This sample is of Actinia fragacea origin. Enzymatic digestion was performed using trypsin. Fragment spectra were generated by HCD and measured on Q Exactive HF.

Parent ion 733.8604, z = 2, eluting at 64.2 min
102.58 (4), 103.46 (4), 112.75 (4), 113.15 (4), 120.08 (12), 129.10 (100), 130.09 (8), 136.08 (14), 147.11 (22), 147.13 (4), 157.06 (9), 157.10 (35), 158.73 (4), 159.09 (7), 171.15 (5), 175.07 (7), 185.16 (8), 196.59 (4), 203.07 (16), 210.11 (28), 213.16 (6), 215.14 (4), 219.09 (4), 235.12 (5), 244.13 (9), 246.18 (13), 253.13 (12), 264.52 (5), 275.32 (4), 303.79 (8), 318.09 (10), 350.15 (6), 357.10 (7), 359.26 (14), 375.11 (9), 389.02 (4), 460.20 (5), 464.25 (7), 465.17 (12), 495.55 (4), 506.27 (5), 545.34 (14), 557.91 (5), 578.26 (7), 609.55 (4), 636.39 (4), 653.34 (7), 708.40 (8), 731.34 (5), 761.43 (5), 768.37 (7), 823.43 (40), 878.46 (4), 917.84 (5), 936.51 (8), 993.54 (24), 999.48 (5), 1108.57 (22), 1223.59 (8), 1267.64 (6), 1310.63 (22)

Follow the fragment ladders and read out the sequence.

From precursor m/z 733.8604 and charge 2+, the neutral mass comes to 1465.706 Da.

y series, C-terminal end first, starting from the mass of water plus a proton (19.018):
y1 147.11: +128.09 = K
y2 246.18: +99.07 = V
y3 359.26: +113.08 = L/I
y4 545.34: +186.08 = W
y5 708.40: +163.06 = Y
y6 823.43: +115.03 = D
y7 936.51: +113.08 = L/I
y8 993.54: +57.03 = G
y9 1108.57: +115.03 = D
y10 1223.59: +115.02 = D
y11 1310.63: +87.04 = S
From the end of the y ladder to the whole peptide (MH+): 156.08 = possibly R, or G + V

Take a proton (1.007) as the start and read the b series from the N-terminus:
b(n) 157.10: +156.09 = possibly R, or G + V
b(n) 244.13: +87.03 = S

What the steps support is [156.09]SDDGLDYWLVK; they leave the rest open. Read L as L or I.

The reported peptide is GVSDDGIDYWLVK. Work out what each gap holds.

- GV: calculated 156.090, observed 156.09
Peptide mass: 1465.709 Da (calculated).

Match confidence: confident, 99%
Assigned peaks:
- 147.11: y1
- 246.18: y2
- 359.26: y3
- 545.34: y4
- 708.40: y5
- 823.43: y6
- 936.51: y7
- 993.54: y8
- 1108.57: y9
- 1223.59: y10
- 1310.63: y11
- 157.10: b2
- 244.13: b3
- 130.09: y1-NH3
- 129.10: a2
- 175.07: internal-SD-CO
- 185.16: internal-LV-CO
- 203.07: internal-SD
- 213.16: internal-LV
- 318.09: internal-SDD
- 350.15: internal-YW
- 375.11: internal-SDDG
- 465.17: internal-DYW
- 578.26: internal-IDYW
- 136.08: imm. Y
- 159.09: imm. W